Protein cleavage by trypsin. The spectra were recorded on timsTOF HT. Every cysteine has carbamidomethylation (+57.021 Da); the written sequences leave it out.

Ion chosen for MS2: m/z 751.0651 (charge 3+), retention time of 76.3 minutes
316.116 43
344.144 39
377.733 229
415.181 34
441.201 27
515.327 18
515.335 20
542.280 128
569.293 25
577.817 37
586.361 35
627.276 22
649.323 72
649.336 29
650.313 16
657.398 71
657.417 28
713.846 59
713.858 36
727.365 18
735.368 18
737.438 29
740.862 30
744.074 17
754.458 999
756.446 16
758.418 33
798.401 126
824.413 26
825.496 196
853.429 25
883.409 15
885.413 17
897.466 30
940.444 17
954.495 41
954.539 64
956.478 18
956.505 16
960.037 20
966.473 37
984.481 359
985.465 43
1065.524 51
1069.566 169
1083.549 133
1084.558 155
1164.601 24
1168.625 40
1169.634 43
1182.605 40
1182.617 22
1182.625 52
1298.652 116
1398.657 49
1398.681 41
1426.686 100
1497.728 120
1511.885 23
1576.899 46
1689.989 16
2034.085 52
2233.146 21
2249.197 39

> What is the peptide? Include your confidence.
TQKPEDVWVVDEAPAANLIR (99%)

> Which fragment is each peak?
316.116 is int(DEA), 344.144 is int(EDV), 377.733 is y(7)^2, 415.181 is int(VDEA), 441.201 is int(PEDV), 515.327 is y(4), 542.280 is b(9)^2, 627.276 is int(PEDVW), 649.323 is b(11)^2, 713.846 is b(12)^2, 737.438 is y(7)-NH3, 754.458 is y(7), 798.401 is b(7), 824.413 is b(15)-H2O^2, 825.496 is y(8), 954.539 is y(9), 966.473 is b(8)-H2O, 984.481 is b(8), 1069.566 is y(10), 1083.549 is b(9), 1084.558 is b(9)+i, 1164.601 is b(10)-H2O, 1168.625 is y(11), 1169.634 is y(11)+i, 1182.617 is b(10), 1426.686 is b(12), 1497.728 is b(13)

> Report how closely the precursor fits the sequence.
The m/z should be 751.0621 in theory, so the error is +4.0 ppm.

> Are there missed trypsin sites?
No missed sites.

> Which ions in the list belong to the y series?
y4, y7, y8, y9, y10 and y11.